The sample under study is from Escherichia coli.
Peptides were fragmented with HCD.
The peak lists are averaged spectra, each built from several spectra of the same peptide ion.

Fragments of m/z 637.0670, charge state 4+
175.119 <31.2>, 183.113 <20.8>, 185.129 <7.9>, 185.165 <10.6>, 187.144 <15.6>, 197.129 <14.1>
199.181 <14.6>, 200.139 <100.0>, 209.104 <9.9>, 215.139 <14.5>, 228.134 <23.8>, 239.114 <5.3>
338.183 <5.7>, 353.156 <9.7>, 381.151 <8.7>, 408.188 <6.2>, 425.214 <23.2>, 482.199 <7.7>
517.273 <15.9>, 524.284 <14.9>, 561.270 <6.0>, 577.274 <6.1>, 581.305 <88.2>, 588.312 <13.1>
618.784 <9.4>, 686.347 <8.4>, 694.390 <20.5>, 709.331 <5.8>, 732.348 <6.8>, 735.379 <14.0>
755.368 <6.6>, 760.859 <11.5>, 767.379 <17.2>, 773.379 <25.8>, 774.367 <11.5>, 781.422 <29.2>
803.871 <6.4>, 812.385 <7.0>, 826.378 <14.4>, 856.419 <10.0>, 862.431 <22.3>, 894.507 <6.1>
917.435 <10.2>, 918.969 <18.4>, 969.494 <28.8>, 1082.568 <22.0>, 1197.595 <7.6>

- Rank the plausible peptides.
  NIGDAHTIGTRPDN[+0.9840]GMLSLGVSYR [0.99]

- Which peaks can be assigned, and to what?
  y(1) 175.119
TI-CO internal 187.144
TI-H2O internal 197.129
a(2) 200.139
AH internal 209.104
TI internal 215.139
b(2) 228.134
HT internal 239.114
y(2) 338.183
GDAH internal 381.151
y(3)-NH3 408.188
y(3) 425.214
y(4) 524.284
y(5) 581.305
y(6) 694.390
b(7) 709.331
b(14)++ 732.348
b(15)++ 760.859
y(22)+++ 773.379
y(7) 781.422
b(16)++ 826.378
y(16)++ 862.431
y(8) 894.507
b(18)-H2O++ 917.435
y(17)++ 918.969
y(18)++ 969.494
y(10) 1082.568
y(11) 1197.595

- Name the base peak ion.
  Peak m/z 200.139 -> a(2): the first 2 residues (NI), charge 1+, minus CO.

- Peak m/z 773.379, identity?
  The peak at m/z 773.379 is the ion y(22)+++, which here means the last 22 residues (GDAHTIGTRPDNGMLSLGVSYR), charge 3+.

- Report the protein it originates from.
  Outer membrane protein A (ompA, P0A910), residues 167 to 190.

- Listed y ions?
  y1, y2, y3, y4, y5, y6, y7, y8, y10, y11, y16, y17, y18 and y22.